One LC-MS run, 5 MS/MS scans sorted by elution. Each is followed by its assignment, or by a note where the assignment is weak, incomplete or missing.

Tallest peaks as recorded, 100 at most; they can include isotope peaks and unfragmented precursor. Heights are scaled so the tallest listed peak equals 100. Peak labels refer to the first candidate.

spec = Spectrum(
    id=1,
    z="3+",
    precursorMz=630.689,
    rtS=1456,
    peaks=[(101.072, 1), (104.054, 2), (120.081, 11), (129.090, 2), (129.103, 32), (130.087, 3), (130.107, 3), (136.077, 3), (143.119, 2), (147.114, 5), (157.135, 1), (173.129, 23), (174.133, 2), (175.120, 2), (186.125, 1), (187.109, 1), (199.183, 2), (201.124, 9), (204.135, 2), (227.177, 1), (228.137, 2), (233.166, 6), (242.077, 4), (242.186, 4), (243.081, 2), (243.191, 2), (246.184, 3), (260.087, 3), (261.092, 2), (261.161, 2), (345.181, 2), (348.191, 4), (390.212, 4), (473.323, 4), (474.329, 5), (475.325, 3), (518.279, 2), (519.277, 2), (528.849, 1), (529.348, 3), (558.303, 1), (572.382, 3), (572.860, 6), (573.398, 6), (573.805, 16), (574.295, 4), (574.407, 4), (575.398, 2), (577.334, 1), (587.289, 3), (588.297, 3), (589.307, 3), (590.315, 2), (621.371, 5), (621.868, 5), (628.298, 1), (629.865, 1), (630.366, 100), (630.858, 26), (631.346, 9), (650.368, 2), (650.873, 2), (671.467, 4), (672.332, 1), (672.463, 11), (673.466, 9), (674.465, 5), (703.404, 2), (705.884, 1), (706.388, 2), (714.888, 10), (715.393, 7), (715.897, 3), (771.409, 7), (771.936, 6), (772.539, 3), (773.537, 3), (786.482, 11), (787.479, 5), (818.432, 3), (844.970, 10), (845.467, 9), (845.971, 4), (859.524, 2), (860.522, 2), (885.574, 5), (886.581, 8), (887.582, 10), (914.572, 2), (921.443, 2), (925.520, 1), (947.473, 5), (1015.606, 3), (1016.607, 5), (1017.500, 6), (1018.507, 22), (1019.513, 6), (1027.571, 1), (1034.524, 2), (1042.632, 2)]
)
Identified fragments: 147.114 (y1 +K), 246.184 (y2 +V), 173.129 (y3++ +V), 786.482 (y8), 914.572 (y9 +K), 1042.632 (y10 +Q), 650.368 (y12++ +EQ), 714.888 (y13++ +E), 844.970 (y15++ +FI), 201.124 (b2 +SL), 348.191 (b3 +F), 129.103 (y1-H2O), 130.087 (y1-NH3), 577.334 (y11-NH3++), 705.884 (y13-H2O++), 345.181 (internal SASV), 101.072 (imm(Q)), 120.081 (imm(F)), 130.107 (y1-H2O M+1), 650.873 (y12++ M+1), 706.388 (y13-H2O++ M+1), 715.393 (y13++ M+1), 715.897 (y13++ M+2), 787.479 (y8 M+1), 845.467 (y15++ M+1), 845.971 (y15++ M+2)
Interpretation: SLFIEEQQKPSASVVVK via the M+1 peak
Estimated probability: 99%
Modifications: none
Bond coverage: 10 of 16
Organism: Nitratidesulfovibrio vulgaris

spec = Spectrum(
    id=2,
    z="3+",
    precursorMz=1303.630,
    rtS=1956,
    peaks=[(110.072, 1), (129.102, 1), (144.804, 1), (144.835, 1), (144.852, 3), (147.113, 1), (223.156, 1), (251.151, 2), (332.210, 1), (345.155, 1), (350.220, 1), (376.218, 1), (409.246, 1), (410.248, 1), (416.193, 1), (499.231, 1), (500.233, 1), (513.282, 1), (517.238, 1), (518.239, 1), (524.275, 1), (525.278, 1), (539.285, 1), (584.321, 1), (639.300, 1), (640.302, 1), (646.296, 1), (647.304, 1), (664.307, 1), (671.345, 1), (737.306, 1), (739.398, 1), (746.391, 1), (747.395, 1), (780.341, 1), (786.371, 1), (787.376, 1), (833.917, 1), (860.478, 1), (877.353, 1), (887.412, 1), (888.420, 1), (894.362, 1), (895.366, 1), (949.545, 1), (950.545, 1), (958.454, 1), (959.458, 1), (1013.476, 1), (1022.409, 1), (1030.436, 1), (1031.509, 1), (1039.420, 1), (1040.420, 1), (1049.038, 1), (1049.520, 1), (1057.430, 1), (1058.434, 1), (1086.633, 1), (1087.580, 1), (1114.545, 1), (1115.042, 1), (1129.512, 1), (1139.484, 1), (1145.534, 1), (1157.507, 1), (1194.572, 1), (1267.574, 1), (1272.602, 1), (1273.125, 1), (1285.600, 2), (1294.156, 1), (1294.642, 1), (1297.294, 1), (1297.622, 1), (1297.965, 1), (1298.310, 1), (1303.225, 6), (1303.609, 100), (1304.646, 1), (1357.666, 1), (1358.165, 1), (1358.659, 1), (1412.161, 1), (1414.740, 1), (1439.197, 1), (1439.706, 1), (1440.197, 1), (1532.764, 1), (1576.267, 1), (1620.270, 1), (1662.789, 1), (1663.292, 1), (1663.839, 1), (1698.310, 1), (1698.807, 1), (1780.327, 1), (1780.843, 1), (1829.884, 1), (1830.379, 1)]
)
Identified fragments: 147.113 (y1 +K), 376.218 (y4 +AAS), 539.285 (y5 +Y), 739.398 (y7 +SL), 949.545 (y9 +PI), 1414.740 (y13), 833.917 (y15++ +HD), 1049.038 (y19++), 1114.545 (y20++ +M), 1272.602 (y23++ +NTT), 1357.666 (y25++ +GL), 1439.197 (y26++ +Y), 1662.789 (y31++), 1698.310 (y32++ +A), 251.151 (b2 +HL), 350.220 (b3 +V), 513.282 (b4 +Y), 584.321 (b5 +A), 671.345 (b6 +S), 1031.509 (b10), 1194.572 (b11 +Y), 129.102 (y1-H2O), 332.210 (b3-H2O), 1576.267 (b29-H2O++), 223.156 (a2), 1297.294 (precursor-H2O+++), 110.072 (imm(H)), 950.545 (y9 M+1), 1115.042 (y20++ M+1), 1297.622 (precursor-H2O+++ M+1), 1297.965 (precursor-H2O+++ M+2), 1298.310 (precursor-H2O+++ M+3), 1358.165 (y25++ M+1), 1358.659 (y25++ M+2), 1439.706 (y26++ M+1), 1440.197 (y26++ M+2), 1663.292 (y31++ M+1), 1698.807 (y32++ M+1)
Interpretation: HLVYASSSSVYGLNTTMPFSVHDNVDHPISLYAASK via the M+1 peak
Estimated probability: 60%
Close rivals: HLVYASSSSVYGLN[Deamidated]TTMPFSVHDNVDHPISLYAASK (confidence 25%)
Deamidation and a 13C precursor both add about 1 Da.
Organism: Nitratidesulfovibrio vulgaris

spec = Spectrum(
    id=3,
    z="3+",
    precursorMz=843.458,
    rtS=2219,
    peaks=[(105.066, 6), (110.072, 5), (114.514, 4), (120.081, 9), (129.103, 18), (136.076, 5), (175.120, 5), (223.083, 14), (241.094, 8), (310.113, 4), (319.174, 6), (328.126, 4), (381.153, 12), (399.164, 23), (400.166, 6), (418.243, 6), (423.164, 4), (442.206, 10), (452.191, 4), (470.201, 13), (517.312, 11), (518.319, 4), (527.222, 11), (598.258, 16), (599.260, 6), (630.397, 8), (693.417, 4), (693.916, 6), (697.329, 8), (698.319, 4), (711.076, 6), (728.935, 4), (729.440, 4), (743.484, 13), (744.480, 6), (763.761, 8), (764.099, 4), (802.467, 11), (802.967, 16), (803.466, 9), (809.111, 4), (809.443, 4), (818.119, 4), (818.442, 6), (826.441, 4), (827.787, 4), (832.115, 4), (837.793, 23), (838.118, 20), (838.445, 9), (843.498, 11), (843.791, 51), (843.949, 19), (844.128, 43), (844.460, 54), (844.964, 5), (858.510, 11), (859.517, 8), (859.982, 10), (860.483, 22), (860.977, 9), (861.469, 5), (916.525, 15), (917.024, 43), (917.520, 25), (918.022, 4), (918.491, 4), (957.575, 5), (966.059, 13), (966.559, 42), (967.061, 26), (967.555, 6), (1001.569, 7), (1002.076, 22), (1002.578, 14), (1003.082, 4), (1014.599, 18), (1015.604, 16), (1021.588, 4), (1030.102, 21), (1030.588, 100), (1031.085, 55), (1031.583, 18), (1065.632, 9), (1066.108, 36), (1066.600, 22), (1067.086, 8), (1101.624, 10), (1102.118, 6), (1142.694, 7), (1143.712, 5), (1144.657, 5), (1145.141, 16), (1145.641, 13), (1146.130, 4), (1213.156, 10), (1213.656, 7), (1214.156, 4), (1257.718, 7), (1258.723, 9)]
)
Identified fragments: 175.120 (y1 +R), 319.174 (y3 +GS), 418.243 (y4 +V), 517.312 (y5 +V), 630.397 (y6 +I), 743.484 (y7 +L), 858.510 (y8 +D), 957.575 (y9 +V), 1014.599 (y10 +G), 1142.694 (y11 +K), 1257.718 (y12 +D), 693.417 (y13++ +K), 728.935 (y14++ +A), 802.467 (y15++ +F), 859.982 (y16++ +D), 916.525 (y17++ +I), 966.059 (y18++ +V), 1001.569 (y19++ +A), 241.094 (b2 +SH[Oxidation]), 328.126 (b3 +S), 399.164 (b4 +A), 470.201 (b5 +A), 527.222 (b6 +G), 598.258 (b7 +A), 697.329 (b8 +V), 223.083 (b2-H2O), 310.113 (b3-H2O), 381.153 (b4-H2O), 452.191 (b5-H2O), 442.206 (a5), 837.793 (precursor-NH3+++), 110.072 (imm(H)), 120.081 (imm(F)), 400.166 (b4 M+1), 518.319 (y5 M+1), 599.260 (b7 M+1), 693.916 (y13++ M+1), 729.440 (y14++ M+1), 744.480 (y7 M+1), 802.967 (y15++ M+1), 803.466 (y15++ M+2), 859.517 (y8 M+1), 1015.604 (y10 M+1), 1258.723 (y12 M+1)
Interpretation: SH[Oxidation]SAAGAVIDFAKDKGVDLIVVGSR
Estimated probability: 75%

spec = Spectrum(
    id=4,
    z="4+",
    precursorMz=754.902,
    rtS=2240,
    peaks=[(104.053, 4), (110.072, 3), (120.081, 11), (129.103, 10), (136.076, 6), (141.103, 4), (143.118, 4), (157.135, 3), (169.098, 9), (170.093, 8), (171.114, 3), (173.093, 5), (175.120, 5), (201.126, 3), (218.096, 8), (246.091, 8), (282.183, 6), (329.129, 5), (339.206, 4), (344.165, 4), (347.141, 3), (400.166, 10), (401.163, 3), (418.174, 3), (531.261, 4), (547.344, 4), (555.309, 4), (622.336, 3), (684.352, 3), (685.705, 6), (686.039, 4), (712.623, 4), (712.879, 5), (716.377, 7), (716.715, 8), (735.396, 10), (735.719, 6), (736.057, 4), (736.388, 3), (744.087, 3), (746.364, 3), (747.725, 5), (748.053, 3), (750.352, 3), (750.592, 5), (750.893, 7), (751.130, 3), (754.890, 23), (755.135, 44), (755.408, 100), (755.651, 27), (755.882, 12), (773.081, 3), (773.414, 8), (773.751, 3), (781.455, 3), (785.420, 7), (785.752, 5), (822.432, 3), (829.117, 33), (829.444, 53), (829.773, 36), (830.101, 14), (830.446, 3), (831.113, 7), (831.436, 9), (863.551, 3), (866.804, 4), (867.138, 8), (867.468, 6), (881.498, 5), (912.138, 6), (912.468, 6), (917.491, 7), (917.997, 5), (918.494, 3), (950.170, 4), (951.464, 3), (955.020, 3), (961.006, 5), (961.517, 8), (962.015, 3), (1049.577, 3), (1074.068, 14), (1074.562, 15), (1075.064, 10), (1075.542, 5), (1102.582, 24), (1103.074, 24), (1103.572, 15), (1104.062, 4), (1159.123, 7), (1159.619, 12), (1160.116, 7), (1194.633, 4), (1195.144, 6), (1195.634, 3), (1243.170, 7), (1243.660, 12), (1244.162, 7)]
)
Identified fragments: 175.120 (y1 +R), 863.551 (y7), 917.491 (y17++), 961.006 (y18++ +S), 1074.068 (y20++ +PE), 716.377 (y20+++), 1102.582 (y21++ +G), 735.396 (y21+++), 1159.123 (y22++ +L), 773.081 (y22+++), 1194.633 (y23++ +A), 1243.170 (y24++ +P), 829.117 (y24+++), 866.804 (y25+++ +L), 246.091 (b2 +NM), 347.141 (b3 +T), 418.174 (b4 +A), 531.261 (b5 +L), 961.517 (y8-NH3), 329.129 (b3-H2O), 400.166 (b4-H2O), 218.096 (a2), 282.183 (internal ALP), 339.206 (internal PALG), 104.053 (imm(M)), 136.076 (imm(Y)), 716.715 (y20+++ M+1), 773.414 (y22+++ M+1), 773.751 (y22+++ M+2), 829.444 (y24+++ M+1), 829.773 (y24+++ M+2), 830.101 (y24+++ M+3), 867.138 (y25+++ M+1), 867.468 (y25+++ M+2), 917.997 (y17++ M+1), 918.494 (y17++ M+2), 1074.562 (y20++ M+1), 1075.064 (y20++ M+2), 1103.074 (y21++ M+1), 1103.572 (y21++ M+2), 1159.619 (y22++ M+1), 1160.116 (y22++ M+2), 1195.144 (y23++ M+1)
Interpretation: NMTALPALGPESGGEGERAKADYLLSVLR via the M+1 peak
Estimated probability: 90%
Modifications: none
Bond coverage: 12 of 28
Organism: Nitratidesulfovibrio vulgaris

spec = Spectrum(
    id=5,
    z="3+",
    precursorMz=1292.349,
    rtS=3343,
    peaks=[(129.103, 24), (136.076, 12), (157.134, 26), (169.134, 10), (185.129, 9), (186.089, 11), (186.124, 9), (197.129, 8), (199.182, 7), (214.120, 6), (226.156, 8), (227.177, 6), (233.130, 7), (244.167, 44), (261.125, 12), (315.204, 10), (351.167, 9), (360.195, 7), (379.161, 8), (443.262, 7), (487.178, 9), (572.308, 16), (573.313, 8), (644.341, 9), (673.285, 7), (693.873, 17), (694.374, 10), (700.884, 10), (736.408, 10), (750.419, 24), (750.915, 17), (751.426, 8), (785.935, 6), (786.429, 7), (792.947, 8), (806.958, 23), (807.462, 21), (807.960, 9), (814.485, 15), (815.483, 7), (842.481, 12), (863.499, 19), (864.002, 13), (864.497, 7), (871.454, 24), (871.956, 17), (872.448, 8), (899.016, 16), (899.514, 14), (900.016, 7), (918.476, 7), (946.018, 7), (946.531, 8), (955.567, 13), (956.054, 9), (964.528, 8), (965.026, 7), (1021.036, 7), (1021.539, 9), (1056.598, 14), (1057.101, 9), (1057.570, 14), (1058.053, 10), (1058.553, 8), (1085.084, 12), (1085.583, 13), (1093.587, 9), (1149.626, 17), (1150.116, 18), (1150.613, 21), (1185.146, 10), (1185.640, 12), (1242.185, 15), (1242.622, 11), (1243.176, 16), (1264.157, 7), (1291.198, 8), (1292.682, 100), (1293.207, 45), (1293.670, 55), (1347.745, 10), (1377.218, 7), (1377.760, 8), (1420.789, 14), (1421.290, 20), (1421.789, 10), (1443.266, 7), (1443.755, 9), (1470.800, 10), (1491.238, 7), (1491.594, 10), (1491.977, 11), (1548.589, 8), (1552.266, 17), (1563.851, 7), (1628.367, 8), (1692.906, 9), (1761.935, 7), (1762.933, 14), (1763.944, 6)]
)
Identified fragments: 814.485 (y8), 1761.935 (y16), 1420.789 (y25++), 379.161 (b4), 351.167 (a4), 136.076 (imm(Y)), 815.483 (y8 M+1), 1421.290 (y25++ M+1), 1421.789 (y25++ M+2)
Interpretation: SAGYLEEDAVFLSN[Deamidated]YVLLKPVTDLQMYPTITLGGR
Estimated probability: 15%
Close rivals: SAGYLEEDAVFLSNYVLLKPVTDLQ[Deamidated]MYPTITLGGR (confidence 10%)
Positional isomers that this scan does not fully resolve.

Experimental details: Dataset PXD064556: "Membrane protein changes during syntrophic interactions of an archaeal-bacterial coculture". Species listed for the study: Nitratidesulfovibrio vulgaris str. Hildenborough and Methanococcus maripaludis S2. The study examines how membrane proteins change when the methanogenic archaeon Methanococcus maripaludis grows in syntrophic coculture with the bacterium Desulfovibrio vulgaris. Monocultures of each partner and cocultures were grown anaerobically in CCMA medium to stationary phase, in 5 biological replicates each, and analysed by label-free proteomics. Enzyme used for proteolysis: trypsin. Which instrument and fragmentation? Orbitrap Exploris 480 and HCD.